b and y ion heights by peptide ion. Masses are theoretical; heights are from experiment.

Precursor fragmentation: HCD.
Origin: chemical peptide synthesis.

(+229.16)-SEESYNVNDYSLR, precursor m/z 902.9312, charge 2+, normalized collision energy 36
(175.1190 : 50)[y1] (288.2030 : 7)[y2] (317.2022 : 21)[b1] (375.2350 : 8)[y3] (446.2448 : 23)[b2]
(538.2984 : 100)[y4] (575.2874 : 28)[b3] (653.3253 : 6)[y5] (662.3195 : 30)[b4] (767.3682 : 6)[y6]
(825.3828 : 22)[b5] (866.4366 : 6)[y7] (939.4257 : 43)[b6] (980.4796 : 7)[y8] (1038.4941 : 13)[b7]
(1143.5430 : 6)[y9] (1152.5371 : 7)[b8] (1230.5750 : 14)[y10] (1267.5640 : 20)[b9] (1359.6176 : 7)[y11]
(1430.6273 : 3)[b10] (1488.6602 : 5)[y12] (1517.6593 : 1)[b11] (1630.7434 : 7)[b12]

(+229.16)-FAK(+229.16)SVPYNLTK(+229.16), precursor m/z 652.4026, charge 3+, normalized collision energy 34
(376.2757 : 55)[y1] (377.2386 : 18)[b1] (403.2704 : 21)[b3^2] (446.7865 : 100)[b4^2] (448.2757 : 13)[b2]
(477.3234 : 52)[y2] (496.3207 : 86)[b5^2] (544.8470 : 3)[b6^2] (590.4075 : 23)[y3] (626.3787 : 13)[b7^2]
(683.4002 : 32)[b8^2] (704.4504 : 32)[y4] (739.9422 : 6)[b9^2] (754.4661 : 3)[y9^2] (789.9846 : 6)[y10^2]
(805.5336 : 15)[b3] (867.5137 : 21)[y5] (892.5657 : 24)[b4] (964.5665 : 83)[y6] (991.6341 : 17)[b5]
(1063.6349 : 4)[y7] (1150.6670 : 8)[y8] (1365.7931 : 4)[b8]

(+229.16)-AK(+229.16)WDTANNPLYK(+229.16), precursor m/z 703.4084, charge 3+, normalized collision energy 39
(301.2073 : 8)[b1] (329.7362 : 7)[b2^2] (375.2416 : 7)[y4^2] (376.2757 : 51)[y1] (422.7759 : 4)[b3^2]
(480.2894 : 100)[b4^2] (530.8132 : 28)[b5^2] (539.3391 : 81)[y2] (566.3318 : 22)[b6^2] (623.3532 : 49)[b7^2]
(652.4232 : 24)[y3] (680.3747 : 54)[b8^2] (728.9011 : 6)[b9^2] (749.4759 : 56)[y4] (785.4431 : 2)[b10^2]
(844.5446 : 2)[b3] (863.5188 : 6)[y5] (904.5090 : 1)[y11^2] (959.5715 : 9)[b4] (977.5618 : 10)[y6]
(1048.5989 : 1)[y7] (1060.6191 : 4)[b5] (1131.6562 : 2)[b6] (1149.6465 : 3)[y8] (1245.6992 : 4)[b7]
(1264.6735 : 1)[y9] (1359.7421 : 3)[b8]

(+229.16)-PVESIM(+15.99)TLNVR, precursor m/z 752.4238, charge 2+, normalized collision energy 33
(175.1190 : 100)[y1] (274.1874 : 15)[y2] (327.2230 : 4)[b1] (388.2303 : 11)[y3] (426.2914 : 62)[b2]
(501.3144 : 38)[y4] (555.3340 : 77)[b3] (602.3621 : 19)[y5] (642.3660 : 40)[b4] (749.3975 : 4)[y6]
(755.4501 : 63)[b5] (862.4815 : 4)[y7] (902.4855 : 12)[b6] (949.5135 : 15)[y8] (1003.5331 : 15)[b7]
(1078.5562 : 10)[y9] (1116.6172 : 5)[b8] (1230.6602 : 5)[b9] (1329.7285 : 7)[b10]

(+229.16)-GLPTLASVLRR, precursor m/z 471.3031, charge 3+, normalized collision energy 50
(175.1190 : 48)[y1] (287.1917 : 56)[b1] (331.2201 : 1)[y2] (400.2757 : 100)[b2] (444.3041 : 1)[y3]
(497.3285 : 6)[b3] (598.3762 : 18)[b4] (630.4045 : 2)[y5] (701.4417 : 1)[y6] (711.4603 : 3)[b5]

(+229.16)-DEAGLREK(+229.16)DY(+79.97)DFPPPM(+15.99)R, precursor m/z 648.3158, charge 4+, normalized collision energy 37
(175.1190 : 24)[y1] (258.6336 : 1)[y4^2] (307.1600 : 6)[y5^2] (345.1971 : 8)[b1] (419.2071 : 2)[y3]
(436.2454 : 9)[b6^2] (453.2662 : 5)[b8^3] (474.2397 : 11)[b2] (491.6085 : 61)[b9^3] (500.7667 : 3)[b7^2]
(516.2599 : 8)[y4] (545.2769 : 2)[b3] (572.6184 : 3)[b10^3] (602.2983 : 12)[b4] (610.9607 : 100)[b11^3]
(613.3126 : 14)[y5] (659.9835 : 53)[b12^3] (692.3344 : 20)[b13^3] (706.3411 : 2)[y15^3] (724.6854 : 4)[b14^3]
(736.9091 : 2)[b9^2] (760.3810 : 11)[y6] (915.9374 : 7)[b11^2] (989.4716 : 4)[b12^2]